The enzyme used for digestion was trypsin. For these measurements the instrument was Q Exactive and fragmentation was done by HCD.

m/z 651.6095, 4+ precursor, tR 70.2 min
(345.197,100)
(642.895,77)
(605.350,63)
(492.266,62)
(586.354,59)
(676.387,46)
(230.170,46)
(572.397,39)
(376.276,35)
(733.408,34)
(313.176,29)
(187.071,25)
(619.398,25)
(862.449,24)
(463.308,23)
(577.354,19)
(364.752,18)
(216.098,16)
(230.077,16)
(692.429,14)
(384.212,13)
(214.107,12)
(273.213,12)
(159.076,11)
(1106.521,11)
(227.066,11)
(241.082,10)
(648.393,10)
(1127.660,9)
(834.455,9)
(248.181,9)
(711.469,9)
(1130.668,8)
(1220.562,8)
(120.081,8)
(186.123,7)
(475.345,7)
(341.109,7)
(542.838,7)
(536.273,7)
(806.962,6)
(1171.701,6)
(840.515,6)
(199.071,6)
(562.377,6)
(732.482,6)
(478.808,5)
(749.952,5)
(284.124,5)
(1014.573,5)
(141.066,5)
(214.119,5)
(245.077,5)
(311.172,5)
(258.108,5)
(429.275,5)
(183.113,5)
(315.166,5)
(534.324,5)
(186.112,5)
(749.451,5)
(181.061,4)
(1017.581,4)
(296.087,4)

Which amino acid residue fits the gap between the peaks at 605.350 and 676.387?
Taking the difference yields 71.037, in agreement with alanine (A), residue mass 71.037.

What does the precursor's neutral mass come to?
In daltons, 2602.409, from (m/z − 1.00728) × 4.

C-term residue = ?
That is lysine (K).

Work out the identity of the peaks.
- y1 +K(tmt), 376.276
- y2 +V, 475.345
- y3 +P, 572.397
- y4 2+ +R, 364.752
- y5 2+ +E, 429.275
- y6 2+ +V, 478.808
- y7 2+ +Q, 542.838
- y8 +S, 1171.701
- y8 2+, 586.354
- y9 2+ +I, 642.895
- y10 2+ +V, 692.429
- y11 2+ +N, 749.451
- y12 2+ +D, 806.962
- b1 +(tmt)-N(deam), 345.197
- b2 +F, 492.266
- b3 +L, 605.350
- b4 +A, 676.387
- b5 +G, 733.408
- b6 +E, 862.449
- b8 +ED, 1106.521
- b9 +N, 1220.562
- y4-NH3, 711.469
- y5-NH3, 840.515
- y7-NH3 2+, 534.324
- a3, 577.354
- a4, 648.393
- a6, 834.455
- internal GE-CO, 159.076
- internal NV-CO, 186.123
- internal GE, 187.071
- internal NV, 214.119
- internal SQ, 216.098
- internal ED-H2O, 227.066
- internal DN, 230.077
- internal ED, 245.077
- internal AGE, 258.108
- internal SQV, 315.166
- F immonium, 120.081
- whole tag, 230.170
- y11 2+ isotope, 749.952

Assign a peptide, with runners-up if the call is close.
* (tmt)-N(deam)FLAGEEDNVISQVERPVK(tmt), 99%

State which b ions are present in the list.
b1, b2, b3, b4, b5, b6, b8 and b9.

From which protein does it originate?
Provicilin (P02854, Pisum sativum), residues 379 to 397 (not unique: other genes encoding it, 7).